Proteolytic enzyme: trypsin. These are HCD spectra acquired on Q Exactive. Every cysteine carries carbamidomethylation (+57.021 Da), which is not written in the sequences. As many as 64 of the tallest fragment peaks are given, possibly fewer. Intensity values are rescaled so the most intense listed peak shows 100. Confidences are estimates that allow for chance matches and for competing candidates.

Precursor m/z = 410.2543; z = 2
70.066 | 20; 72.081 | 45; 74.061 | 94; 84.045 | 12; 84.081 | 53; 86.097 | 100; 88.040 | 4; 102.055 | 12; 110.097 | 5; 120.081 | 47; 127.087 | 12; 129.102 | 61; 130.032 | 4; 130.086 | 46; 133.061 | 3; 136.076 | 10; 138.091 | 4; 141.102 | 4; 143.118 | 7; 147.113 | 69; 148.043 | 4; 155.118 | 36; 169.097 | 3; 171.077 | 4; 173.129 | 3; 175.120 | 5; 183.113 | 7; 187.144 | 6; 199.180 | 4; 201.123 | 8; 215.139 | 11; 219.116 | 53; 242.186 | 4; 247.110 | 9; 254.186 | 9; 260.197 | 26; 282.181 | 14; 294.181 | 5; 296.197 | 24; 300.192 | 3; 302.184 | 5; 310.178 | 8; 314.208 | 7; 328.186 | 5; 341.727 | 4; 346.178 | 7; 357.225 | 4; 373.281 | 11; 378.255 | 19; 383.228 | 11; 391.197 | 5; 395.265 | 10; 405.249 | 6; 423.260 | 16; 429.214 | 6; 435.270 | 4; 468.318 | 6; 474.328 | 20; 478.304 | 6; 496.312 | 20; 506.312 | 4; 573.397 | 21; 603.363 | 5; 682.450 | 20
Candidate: M[Oxidation]VVTLIK
Estimated confidence: very high, 99%
Modified residues: oxidation on M1
Elemental formula: C37H70N8O10S
Theoretical neutral mass: 818.4936 Da
Bonds covered: 5 of 6
Residues the ladder does not order: M1-V2
Annotated peaks: immonium L/I 86.10, immonium T 74.06, y1 147.11, y1-H2O 129.10, immonium K-NH3 84.08, a2 219.12, y1-NH3 130.09, immonium V 72.08, y2 260.20, internal VTL-H2O 296.20, y5 573.40, b5-CH4SO 496.31, y4 474.33, precursor-CH4SO 2+ 378.26, b3-CH4SO 282.18, b4-CH4SO 383.23, y3 373.28, b2 247.11, b3 346.18, b2-CH4SO 183.11, internal VTL 314.21, b4-H2O 429.21, y2-H2O 242.19, internal VVT 300.19